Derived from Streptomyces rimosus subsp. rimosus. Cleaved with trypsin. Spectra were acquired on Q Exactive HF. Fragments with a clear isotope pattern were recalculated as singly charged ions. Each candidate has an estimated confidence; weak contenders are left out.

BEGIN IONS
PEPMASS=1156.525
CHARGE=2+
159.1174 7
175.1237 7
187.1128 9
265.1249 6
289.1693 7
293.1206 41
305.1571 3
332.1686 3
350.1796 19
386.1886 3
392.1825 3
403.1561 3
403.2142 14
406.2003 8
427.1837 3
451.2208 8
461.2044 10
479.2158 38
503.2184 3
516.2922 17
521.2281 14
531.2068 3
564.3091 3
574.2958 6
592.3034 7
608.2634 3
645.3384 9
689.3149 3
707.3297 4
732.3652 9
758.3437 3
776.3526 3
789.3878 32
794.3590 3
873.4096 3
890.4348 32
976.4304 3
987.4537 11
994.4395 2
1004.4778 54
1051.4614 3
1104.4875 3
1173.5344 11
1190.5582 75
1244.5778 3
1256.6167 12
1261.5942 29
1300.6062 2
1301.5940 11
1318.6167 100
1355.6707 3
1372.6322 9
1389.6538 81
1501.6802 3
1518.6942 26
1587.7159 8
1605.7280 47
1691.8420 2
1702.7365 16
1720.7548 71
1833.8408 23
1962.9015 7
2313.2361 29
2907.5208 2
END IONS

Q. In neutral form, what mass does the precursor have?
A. A neutral mass of 2311.035 Da follows from (m/z − 1.00728) × 2.

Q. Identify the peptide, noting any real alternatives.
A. SVYEIDSEAGAWNTGSELNNR
Confidence in the match: 99%

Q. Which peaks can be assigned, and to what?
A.
392.1825,VYE internal
406.2003,YEI internal
451.2208,a4
461.2044,b4-H2O
479.2158,b4
516.2922,y4
521.2281,YEID internal
592.3034,b5
645.3384,y5
689.3149,b6-H2O
707.3297,b6
732.3652,y6
776.3526,b7-H2O
789.3878,y7
794.3590,b7
873.4096,y8-NH3
890.4348,y8
976.4304,b9-H2O
987.4537,y9-NH3
994.4395,b9
1004.4778,y9
1051.4614,b10
1104.4875,b11-H2O
1173.5344,y10-NH3
1190.5582,y10
1244.5778,y11-NH3
1261.5942,y11
1300.6062,y12-H2O
1301.5940,y12-NH3
1318.6167,y12
1372.6322,y13-NH3
1389.6538,y13
1501.6802,y14-NH3
1518.6942,y14
1587.7159,y15-H2O
1605.7280,y15
1702.7365,y16-H2O
1720.7548,y16
1833.8408,y17
1962.9015,y18

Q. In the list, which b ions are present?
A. b4, b5, b6, b7, b9 and b10.

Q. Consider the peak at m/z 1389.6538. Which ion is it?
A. The ion y13 accounts for m/z 1389.6538: the last 13 residues (AGAWNTGSELNNR), charge 1+.

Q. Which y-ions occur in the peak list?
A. y4, y5, y6, y7, y8, y9, y10, y11, y12, y13, y14, y15, y16, y17 and y18.